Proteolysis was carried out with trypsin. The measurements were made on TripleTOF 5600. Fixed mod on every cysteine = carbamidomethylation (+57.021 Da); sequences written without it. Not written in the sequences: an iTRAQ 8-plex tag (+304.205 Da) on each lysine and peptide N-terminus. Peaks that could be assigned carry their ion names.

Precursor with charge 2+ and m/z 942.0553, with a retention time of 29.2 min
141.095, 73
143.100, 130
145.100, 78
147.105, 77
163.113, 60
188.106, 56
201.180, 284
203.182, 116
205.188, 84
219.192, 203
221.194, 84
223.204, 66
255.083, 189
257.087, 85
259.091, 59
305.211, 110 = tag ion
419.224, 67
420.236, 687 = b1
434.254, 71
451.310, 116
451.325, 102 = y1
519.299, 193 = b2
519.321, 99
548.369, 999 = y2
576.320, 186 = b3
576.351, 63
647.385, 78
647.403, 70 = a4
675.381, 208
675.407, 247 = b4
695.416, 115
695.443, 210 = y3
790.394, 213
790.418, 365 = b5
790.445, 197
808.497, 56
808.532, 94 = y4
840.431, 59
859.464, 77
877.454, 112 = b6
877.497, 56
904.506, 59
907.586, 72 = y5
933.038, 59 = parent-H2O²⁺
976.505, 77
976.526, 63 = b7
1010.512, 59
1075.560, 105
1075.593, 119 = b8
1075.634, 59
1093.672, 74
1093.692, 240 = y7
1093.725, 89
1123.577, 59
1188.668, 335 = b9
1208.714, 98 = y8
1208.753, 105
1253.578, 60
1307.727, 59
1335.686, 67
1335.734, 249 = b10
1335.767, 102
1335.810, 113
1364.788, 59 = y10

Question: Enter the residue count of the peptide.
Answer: The peptide has 12 residues.

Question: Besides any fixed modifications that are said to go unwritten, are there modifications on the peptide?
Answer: Yes, as follows: deamidation on N5.

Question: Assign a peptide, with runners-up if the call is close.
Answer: DVGVN[Deamidated]SVVLFPK
Estimated probability: 99%
Alternatives: none

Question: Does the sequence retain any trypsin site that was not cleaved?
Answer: None were missed.